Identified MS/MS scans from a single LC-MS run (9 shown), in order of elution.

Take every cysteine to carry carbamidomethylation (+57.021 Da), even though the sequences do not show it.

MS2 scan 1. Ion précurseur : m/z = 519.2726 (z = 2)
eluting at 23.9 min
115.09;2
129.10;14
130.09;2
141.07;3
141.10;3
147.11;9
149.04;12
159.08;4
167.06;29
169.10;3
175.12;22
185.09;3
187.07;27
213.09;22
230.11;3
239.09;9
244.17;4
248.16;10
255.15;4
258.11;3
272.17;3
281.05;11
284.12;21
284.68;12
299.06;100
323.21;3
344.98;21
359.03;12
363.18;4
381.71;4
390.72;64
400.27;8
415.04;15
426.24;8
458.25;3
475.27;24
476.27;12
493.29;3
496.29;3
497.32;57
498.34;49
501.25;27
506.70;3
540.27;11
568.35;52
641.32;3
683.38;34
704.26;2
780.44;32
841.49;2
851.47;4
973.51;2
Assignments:
- 175.12: y_1 +R
- 400.27: y_3 +PK
- 497.32: y_4 +P
- 568.35: y_5 +A
- 284.68: y_5^2
- 683.38: y_6 +D
- 780.44: y_7 +P
- 390.72: y_7^2
- 851.47: y_8 +A
- 426.24: y_8^2
- 187.07: b_2 +AD
- 258.11: b_3 +A
- 381.71: y_7-18^2
- 159.08: a_2
- 230.11: a_3
- 141.10: int AP-28
- 169.10: int AP
- 185.09: int PD-28
- 213.09: int PD
- 284.12: int DAP
- 323.21: int PPK
Match: ADAPDAPPKR
Conf.: firm, 99%
Also possible: none in contention
Error: +0.5 ppm
Matched intensity: 49%

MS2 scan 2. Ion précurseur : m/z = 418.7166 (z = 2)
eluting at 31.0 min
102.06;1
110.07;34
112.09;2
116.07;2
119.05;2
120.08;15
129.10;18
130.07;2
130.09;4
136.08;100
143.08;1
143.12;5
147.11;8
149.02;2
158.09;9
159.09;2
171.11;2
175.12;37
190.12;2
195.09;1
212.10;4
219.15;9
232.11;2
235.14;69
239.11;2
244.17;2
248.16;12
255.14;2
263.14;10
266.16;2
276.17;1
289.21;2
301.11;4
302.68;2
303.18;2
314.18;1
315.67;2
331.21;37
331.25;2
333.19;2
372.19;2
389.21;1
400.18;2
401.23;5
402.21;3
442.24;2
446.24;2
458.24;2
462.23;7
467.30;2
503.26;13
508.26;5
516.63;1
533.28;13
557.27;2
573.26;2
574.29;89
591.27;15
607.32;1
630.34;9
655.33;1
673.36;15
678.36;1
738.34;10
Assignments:
- 175.12: y_1 +R
- 331.21: y_3 +GV
- 446.24: y_4 +D
- 503.26: y_5 +G
- 574.29: y_6 +A
- 673.36: y_7 +V
- 263.14: b_2 +YV
- 158.09: y_1-17
- 314.18: y_3-17
- 557.27: y_6-17
- 235.14: a_2
- 143.12: int VA-28
- 171.11: int VA
- 301.11: int AGDG
- 112.09: R-17 immonium
- 136.08: Y immonium
Match: YVAGDGVR
Conf.: firm, 99%
Also possible: none in contention
Error: -0.2 ppm
Matched intensity: 64%

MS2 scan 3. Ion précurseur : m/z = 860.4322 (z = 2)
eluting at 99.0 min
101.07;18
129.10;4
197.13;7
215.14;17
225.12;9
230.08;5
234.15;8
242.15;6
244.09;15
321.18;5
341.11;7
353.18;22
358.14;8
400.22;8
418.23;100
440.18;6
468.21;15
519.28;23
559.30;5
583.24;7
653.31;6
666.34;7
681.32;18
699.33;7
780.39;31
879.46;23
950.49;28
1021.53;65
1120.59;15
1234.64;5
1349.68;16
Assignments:
- 234.15: y_2 +SK
- 321.18: y_3 +S
- 418.23: y_4 +P
- 519.28: y_5 +T
- 666.34: y_6 +F
- 780.39: y_7 +N
- 879.46: y_8 +V
- 950.49: y_9 +A
- 1021.53: y_10 +A
- 1120.59: y_11 +V
- 1234.64: y_12 +N
- 1349.68: y_13 +D
- 699.33: b_6
- 129.10: y_1-18
- 400.22: y_4-18
- 225.12: b_2-18
- 353.18: b_3-18
- 468.21: b_4-18
- 583.24: b_5-17
- 681.32: b_6-18
- 215.14: a_2
- 230.08: int DN
- 242.15: int LQ
- 244.09: int QD
- 358.14: int QDN
- 101.07: Q immonium
Match: ELQDNVAAVNFTPSSK
Conf.: firm, 99%
Also possible: none in contention
Error: +1.3 ppm
Matched intensity: 94%

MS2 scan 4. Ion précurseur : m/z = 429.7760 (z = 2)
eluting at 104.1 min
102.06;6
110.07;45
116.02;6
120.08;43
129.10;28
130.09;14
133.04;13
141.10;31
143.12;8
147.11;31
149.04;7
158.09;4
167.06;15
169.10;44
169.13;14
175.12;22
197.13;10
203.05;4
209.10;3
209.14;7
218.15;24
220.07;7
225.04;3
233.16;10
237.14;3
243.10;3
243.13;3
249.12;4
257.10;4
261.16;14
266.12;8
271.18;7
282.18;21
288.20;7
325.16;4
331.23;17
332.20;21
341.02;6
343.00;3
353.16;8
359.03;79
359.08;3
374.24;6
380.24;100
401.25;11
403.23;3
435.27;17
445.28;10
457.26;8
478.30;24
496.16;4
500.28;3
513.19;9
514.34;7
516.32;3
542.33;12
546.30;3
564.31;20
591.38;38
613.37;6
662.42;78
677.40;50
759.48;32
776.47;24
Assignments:
- 147.11: y_1 +K
- 218.15: y_2 +A
- 331.23: y_3 +L
- 478.30: y_4 +F
- 591.38: y_5 +L
- 662.42: y_6 +A
- 759.48: y_7 +P
- 380.24: y_7^2
- 197.13: b_2 +VP
- 129.10: y_1-18
- 130.09: y_1-17
- 169.13: a_2
- 282.18: int PAL
- 332.20: int ALF
- 374.24: int LFL
- 445.28: int ALFL
- 542.33: int PALFL
- 613.37: int PALFLA
- 120.08: F immonium
Match: VPALFLAK
Conf.: firm, 99%
Also possible: none in contention
Error: -0.0 ppm
Matched intensity: 49%
Likely co-fragmented peptide: CSGAHVLEFLR, charge 3, m/z 430.22; its peaks: y_1 175.12, y_2 288.20, y_3 435.27, b_5 513.19, y_4 564.31, y_5 677.40, y_6 776.47

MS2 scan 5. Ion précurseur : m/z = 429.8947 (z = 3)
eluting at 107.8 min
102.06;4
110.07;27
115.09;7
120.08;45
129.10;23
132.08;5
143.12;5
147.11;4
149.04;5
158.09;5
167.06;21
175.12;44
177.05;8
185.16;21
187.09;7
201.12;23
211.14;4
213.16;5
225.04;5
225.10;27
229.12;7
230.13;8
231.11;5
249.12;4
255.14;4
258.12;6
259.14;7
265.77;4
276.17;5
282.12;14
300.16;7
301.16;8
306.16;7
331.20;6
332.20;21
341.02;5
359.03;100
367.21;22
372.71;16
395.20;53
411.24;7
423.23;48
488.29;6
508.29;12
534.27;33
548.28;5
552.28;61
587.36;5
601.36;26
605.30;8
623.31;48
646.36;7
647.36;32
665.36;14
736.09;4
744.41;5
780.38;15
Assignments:
- 175.12: y_1 +R
- 276.17: y_2 +T
- 423.23: y_3 +F
- 552.28: y_4 +E
- 665.36: y_5 +I
- 780.38: y_6 +D
- 225.10: b_2 +HS
- 282.12: b_3 +G
- 395.20: b_4 +I
- 508.29: b_5 +I
- 623.31: b_6 +D
- 158.09: y_1-17
- 259.14: y_2-17
- 534.27: y_4-18
- 605.30: b_6-18
- 367.21: a_4
- 201.12: int ID-28
- 229.12: int ID
- 231.11: int FT-18
- 249.12: int FT
- 102.06: E immonium
- 110.07: H immonium
- 120.08: F immonium
Match: HSGIIDIEFTR
Conf.: firm, 99%
Also possible: none in contention
Error: +0.3 ppm
Matched intensity: 57%

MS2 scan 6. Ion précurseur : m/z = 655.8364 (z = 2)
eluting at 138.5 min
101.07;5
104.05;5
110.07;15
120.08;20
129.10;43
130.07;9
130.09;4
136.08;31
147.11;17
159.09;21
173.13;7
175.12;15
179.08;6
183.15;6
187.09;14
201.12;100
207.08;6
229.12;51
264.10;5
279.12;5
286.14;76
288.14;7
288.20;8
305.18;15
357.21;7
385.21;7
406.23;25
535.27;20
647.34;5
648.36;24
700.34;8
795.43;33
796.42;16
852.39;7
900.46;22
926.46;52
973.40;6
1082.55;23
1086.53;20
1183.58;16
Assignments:
- 147.11: y_1 +K
- 305.18: y_3 +SA
- 406.23: y_4 +T
- 535.27: y_5 +E
- 648.36: y_6 +I
- 795.43: y_7 +F
- 926.46: y_8 +M
- 1082.55: y_10 +GV
- 229.12: b_2 +DL
- 286.14: b_3 +G
- 385.21: b_4 +V
- 129.10: y_1-18
- 130.09: y_1-17
- 201.12: a_2
- 357.21: a_4
- 279.12: int MF
- 288.14: int GVM
- 104.05: M immonium
- 120.08: F immonium
Match: DLGVMFIETSAK
Conf.: firm, 99%
Also possible: none in contention
Error: -0.4 ppm
Matched intensity: 68%

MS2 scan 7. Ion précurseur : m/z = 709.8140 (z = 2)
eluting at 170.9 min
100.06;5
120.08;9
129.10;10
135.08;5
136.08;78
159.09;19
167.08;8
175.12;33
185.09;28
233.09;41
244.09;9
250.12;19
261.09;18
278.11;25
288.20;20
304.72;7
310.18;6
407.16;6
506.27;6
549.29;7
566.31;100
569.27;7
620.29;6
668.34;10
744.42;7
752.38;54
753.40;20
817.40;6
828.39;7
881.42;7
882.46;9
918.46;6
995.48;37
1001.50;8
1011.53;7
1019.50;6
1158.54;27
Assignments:
- 175.12: y_1 +R
- 566.31: y_4 +PFF
- 752.38: y_5 +W
- 881.42: y_6 +E
- 995.48: y_7 +N
- 1158.54: y_8 +Y
- 261.09: b_2 +EM
- 549.29: y_4-17
- 233.09: a_2
- 244.09: int NE
- 250.12: int YN-28
- 278.11: int YN
- 407.16: int YNE
- 120.08: F immonium
- 136.08: Y immonium
- 159.09: W immonium
Match: EMYNEWPFFR
Conf.: firm, 99%
Also possible: none in contention
Error: +0.7 ppm
Matched intensity: 72%

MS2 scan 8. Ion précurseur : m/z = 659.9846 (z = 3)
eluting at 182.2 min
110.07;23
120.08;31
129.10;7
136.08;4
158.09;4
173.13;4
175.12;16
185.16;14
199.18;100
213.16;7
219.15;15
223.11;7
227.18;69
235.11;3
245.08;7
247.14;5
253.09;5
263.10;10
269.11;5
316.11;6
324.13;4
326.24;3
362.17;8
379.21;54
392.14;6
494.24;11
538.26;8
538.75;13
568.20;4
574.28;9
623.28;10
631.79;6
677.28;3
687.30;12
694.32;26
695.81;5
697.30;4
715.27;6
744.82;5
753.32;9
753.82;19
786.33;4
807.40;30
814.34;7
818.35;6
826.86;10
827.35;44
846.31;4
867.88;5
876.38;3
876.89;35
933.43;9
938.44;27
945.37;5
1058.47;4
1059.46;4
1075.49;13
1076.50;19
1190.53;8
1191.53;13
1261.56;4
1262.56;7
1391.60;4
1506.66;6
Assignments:
- 175.12: y_1 +R
- 379.21: y_3 +GF
- 494.24: y_4 +D
- 623.28: y_5 +E
- 694.32: y_6 +A
- 807.40: y_7 +L
- 938.44: y_8 +M
- 1075.49: y_9 +H
- 538.26: y_9^2
- 1190.53: y_10 +D
- 1261.56: y_11 +A
- 695.81: y_12^2 +E
- 753.32: y_13^2 +D
- 826.86: y_14^2 +F
- 876.38: y_15^2 +V
- 227.18: b_2 +IL
- 326.24: b_3 +V
- 158.09: y_1-17
- 677.28: y_6-17
- 1058.47: y_9-17
- 687.30: y_12-17^2
- 818.35: y_14-17^2
- 867.88: y_15-17^2
- 199.18: a_2
- 185.16: int LV-28
- 213.16: int LV
- 219.15: int VF-28
- 235.11: int FD-28
- 245.08: int DE
- 247.14: int VF
- 253.09: int DH
- 263.10: int FD
- 269.11: int HM
- 316.11: int DEA
- 324.13: int ADH
- 392.14: int FDE
- 110.07: H immonium
- 120.08: F immonium
- 1059.46: y_9-17 13C
Match: ILVFDEADHMLAEDGFR
Conf.: firm, 99%
Also possible: none in contention
Error: +0.9 ppm
Matched intensity: 70%

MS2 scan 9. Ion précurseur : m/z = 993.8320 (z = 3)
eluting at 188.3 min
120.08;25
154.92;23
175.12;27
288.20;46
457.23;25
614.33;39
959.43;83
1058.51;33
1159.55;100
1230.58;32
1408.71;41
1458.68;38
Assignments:
- 175.12: y_1 +R
- 288.20: y_2 +L
- 614.33: y_5 +NPD
- 959.43: y_8 +ETD
- 1058.51: y_9 +V
- 1159.55: y_10 +T
- 1230.58: y_11 +A
- 1458.68: y_13 +NN
- 1408.71: b_13
Match: KPTEGPQQMIQAVLNNATVETDNPDLR
Conf.: good, 90%
Also possible: none in contention
Error: -0.9 ppm
Matched intensity: 86%

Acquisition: Proteolytic enzyme: trypsin. Tandem mass spectra were obtained on Q Exactive.